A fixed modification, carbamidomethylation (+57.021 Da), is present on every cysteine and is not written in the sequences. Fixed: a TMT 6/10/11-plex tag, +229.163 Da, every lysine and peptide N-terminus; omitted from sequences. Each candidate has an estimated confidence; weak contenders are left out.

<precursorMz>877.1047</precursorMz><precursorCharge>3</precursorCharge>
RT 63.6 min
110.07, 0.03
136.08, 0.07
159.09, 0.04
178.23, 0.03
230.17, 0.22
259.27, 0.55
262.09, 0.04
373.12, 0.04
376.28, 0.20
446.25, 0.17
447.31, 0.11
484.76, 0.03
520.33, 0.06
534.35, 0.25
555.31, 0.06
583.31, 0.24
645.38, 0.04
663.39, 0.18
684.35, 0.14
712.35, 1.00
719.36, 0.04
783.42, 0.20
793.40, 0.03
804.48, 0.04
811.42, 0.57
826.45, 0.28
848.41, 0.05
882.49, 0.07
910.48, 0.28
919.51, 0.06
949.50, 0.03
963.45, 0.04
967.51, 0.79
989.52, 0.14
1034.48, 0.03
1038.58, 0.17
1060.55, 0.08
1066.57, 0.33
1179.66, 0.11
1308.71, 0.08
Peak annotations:
y1: 376.28
y2: 447.31
y3: 534.35
y4: 663.39
y5: 826.45
y6: 989.52
y7: 1060.55
b2: 446.25
b3: 583.31
b4: 712.35
b5: 811.42
b6: 910.48
b7: 967.51
b8: 1066.57
b9: 1179.66
b10: 1308.71
y4-H2O: 645.38
b5-H2O: 793.40
b7-H2O: 949.50
a3: 555.31
a4: 684.35
a5: 783.42
a6: 882.49
a8: 1038.58
internal NM(ox): 262.09
H immonium: 110.07
Y immonium: 136.08
whole tag: 230.17
ID: TDHEVVGVIENM(ox)AYYESAK
Confidence: 90%
PTMs: oxidation on M12; Chemical formula: C110[13C]8H183N25[15N]2O38S; Monoisotopic mass: 2628.3147 Da; Error: -8.5 ppm; Bonds covered: 16 of 18; Source protein: Iron-sulfur cluster carrier protein (salA, P50863); Location: 264-282; Species: Bacillus subtilis; Precursor neutral mass: 2628.292 Da

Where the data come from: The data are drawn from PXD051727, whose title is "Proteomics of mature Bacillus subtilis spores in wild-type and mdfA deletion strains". The sample was sourced from Bacillus subtilis PY79. The sample: strain: PY79; material: mature spores; extract: high pH reversed-phase peptide fraction; fraction: 2. Enzyme used for proteolysis: trypsin. The instrument used was Orbitrap Fusion.